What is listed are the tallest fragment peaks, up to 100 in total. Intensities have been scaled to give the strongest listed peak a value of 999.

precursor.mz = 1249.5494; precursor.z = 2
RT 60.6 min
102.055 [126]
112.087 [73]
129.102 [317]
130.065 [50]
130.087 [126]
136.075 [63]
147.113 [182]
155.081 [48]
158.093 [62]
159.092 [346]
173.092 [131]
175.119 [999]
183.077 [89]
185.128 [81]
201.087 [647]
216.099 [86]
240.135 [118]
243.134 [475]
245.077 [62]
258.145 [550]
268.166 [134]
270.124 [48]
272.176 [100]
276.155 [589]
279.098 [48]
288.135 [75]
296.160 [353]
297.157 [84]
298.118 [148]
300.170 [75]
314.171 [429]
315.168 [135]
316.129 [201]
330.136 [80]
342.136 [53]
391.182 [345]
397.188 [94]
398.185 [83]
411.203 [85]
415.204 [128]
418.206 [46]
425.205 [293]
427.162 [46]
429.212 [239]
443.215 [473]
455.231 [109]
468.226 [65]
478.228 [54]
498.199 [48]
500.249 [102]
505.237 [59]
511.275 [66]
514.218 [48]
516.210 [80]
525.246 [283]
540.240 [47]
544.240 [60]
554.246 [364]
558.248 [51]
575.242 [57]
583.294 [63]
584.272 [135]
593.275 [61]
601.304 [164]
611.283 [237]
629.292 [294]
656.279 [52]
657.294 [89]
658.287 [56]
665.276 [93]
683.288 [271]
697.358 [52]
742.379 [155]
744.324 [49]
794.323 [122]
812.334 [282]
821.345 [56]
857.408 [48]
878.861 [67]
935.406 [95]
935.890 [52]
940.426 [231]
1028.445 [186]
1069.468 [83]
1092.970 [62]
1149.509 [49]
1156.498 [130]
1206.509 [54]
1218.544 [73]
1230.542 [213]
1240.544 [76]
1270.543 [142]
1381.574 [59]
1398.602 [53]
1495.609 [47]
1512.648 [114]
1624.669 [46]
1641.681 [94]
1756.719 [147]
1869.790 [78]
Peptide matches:
1) EALEWLDENQNSEKEEYDEK: 99%
Mods: none | Formula: C106H156N26O44 | Monoisotopic mass: 2497.0769 Da | Explained intensity: 70% | Bonds covered: 18 of 19 | Neutral mass: 2497.084 Da
Annotation: y1 +K 147.113, y2 +E 276.155, y3 +D 391.182, y4 +Y 554.246, y5 +E 683.288, y6 +E 812.334, y7 +K 940.426, y8 +E 1069.468, y9 +S 1156.498, y10 +N 1270.543, y11 +Q 1398.602, y12 +N 1512.648, y13 +E 1641.681, y13²⁺ 821.345, y14 +D 1756.719, y14²⁺ 878.861, y15 +L 1869.790, y15²⁺ 935.406, y16²⁺ +W 1028.445, y17²⁺ +E 1092.970, y18²⁺ +L 1149.509, b2 +EA 201.087, b3 +L 314.171, b4 +E 443.215, b5 +W 629.292, b6 +L 742.379, b7 +D 857.408, y1-H2O 129.102, y1-NH3 130.087, y2-H2O 258.145, y5-H2O 665.276, y6-H2O 794.323, y11-NH3 1381.574, y12-NH3 1495.609, y13-NH3 1624.669, b2-H2O 183.077, b3-H2O 296.160, b4-H2O 425.205, b5-H2O 611.283, a1 102.055, a2 173.092, parent-H2O²⁺ 1240.544, internal AL 185.128, internal LE 243.134, internal DE 245.077, internal WL-CO 272.176, internal YD 279.098, internal EW-CO 288.135, internal EW-H2O 298.118, internal WL 300.170, internal EW 316.129, internal LEW-H2O 411.203, internal LEW 429.212, internal ALEW 500.249, internal EWLD 544.240, immonium Y 136.075, immonium W 159.092

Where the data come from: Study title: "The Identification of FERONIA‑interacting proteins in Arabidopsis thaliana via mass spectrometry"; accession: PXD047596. The sample derives from Arabidopsis thaliana. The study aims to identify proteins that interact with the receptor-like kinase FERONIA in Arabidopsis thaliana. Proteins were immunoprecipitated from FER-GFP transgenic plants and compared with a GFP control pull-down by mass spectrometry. The digest was prepared with trypsin. Run on Q Exactive HF-X, fragmented with HCD.